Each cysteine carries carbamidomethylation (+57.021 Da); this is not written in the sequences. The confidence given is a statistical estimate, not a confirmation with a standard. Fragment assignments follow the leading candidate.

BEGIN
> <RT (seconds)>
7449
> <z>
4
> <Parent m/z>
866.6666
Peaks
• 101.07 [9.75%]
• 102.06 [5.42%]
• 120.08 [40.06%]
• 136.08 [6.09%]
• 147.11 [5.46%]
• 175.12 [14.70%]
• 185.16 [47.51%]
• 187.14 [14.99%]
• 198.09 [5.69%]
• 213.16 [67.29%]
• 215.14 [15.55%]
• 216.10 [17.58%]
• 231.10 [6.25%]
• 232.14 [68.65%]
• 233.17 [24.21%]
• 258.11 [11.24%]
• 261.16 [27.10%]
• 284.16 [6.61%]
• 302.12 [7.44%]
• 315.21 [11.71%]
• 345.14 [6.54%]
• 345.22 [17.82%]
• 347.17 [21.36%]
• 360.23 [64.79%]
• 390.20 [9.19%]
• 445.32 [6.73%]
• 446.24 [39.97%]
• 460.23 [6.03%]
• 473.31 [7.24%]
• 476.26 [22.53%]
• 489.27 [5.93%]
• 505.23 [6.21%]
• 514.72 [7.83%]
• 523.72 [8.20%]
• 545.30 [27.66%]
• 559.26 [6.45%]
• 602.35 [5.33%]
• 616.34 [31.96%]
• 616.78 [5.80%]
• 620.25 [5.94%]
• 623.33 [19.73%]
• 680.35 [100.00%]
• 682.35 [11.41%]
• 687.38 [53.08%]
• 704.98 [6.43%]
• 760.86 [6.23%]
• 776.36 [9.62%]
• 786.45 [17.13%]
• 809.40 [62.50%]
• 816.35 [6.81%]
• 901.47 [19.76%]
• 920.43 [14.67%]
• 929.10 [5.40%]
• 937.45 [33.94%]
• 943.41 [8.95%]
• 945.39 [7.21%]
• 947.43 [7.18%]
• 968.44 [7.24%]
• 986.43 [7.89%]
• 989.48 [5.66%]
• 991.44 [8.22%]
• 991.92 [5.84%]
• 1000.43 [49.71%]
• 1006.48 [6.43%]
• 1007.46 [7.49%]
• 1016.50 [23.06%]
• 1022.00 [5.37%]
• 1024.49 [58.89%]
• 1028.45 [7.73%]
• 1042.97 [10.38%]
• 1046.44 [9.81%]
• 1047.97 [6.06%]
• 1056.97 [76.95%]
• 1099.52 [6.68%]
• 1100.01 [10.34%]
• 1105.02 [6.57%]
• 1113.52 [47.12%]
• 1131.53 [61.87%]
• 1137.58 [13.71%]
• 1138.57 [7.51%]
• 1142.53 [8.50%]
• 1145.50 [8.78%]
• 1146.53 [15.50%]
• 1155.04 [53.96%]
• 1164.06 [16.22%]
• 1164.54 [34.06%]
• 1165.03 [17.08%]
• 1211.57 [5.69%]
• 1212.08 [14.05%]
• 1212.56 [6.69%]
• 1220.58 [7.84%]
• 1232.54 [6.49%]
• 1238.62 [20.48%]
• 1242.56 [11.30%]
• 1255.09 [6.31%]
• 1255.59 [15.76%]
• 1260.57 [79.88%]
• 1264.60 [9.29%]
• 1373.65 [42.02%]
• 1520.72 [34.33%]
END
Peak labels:
175.12 y1
232.14 y2
345.22 y3
476.26 y4
623.33 y5
680.35 y6
809.40 y7
937.45 y8
1024.49 y9
1137.58 y10
1238.62 y11
231.10 b2
816.35 b7
945.39 b8
1046.44 b9
523.72 b9++
1145.50 b10
1232.54 b11
616.78 b11++
943.41 b17++
1000.43 b18++
1056.97 b19++
704.98 b19+++
1113.52 b20++
776.36 b21+++
1220.58 b22++
920.43 y8-NH3
460.23 y8-H2O++
1006.48 y9-H2O
1007.46 y9-NH3
514.72 b9-H2O++
991.92 b18-NH3++
1047.97 b19-H2O++
1155.04 b21-H2O++
1211.57 b22-H2O++
1212.08 b22-NH3++
1255.09 b23-H2O++
1255.59 b23-NH3++
187.14 internal IT-CO
198.09 internal SQ-H2O
215.14 internal IT
216.10 internal SQ
258.11 internal QE
345.14 internal SQE
101.07 imm(Q)
102.06 imm(E)
120.08 imm(F)
Hits:
* TEENRGEETVSSSQVDHNLITLSQEGFMLGR (confident, 99%)
Elemental formula: C143H231N43O55S
Mass error: +1.5 ppm
Share of listed intensity explained: 49%
Bonds covered: 20 of 30
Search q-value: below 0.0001
From protein: Butyrophilin-like protein 1 (Btnl1, Q7TST0)

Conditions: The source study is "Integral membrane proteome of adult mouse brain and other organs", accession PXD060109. organism=Mus musculus. Sample details: genotype: wild type; material: intestine; extract: integral membrane fraction (carbonate-extracted); time: adult. Proteins were subjected to digestion with trypsin.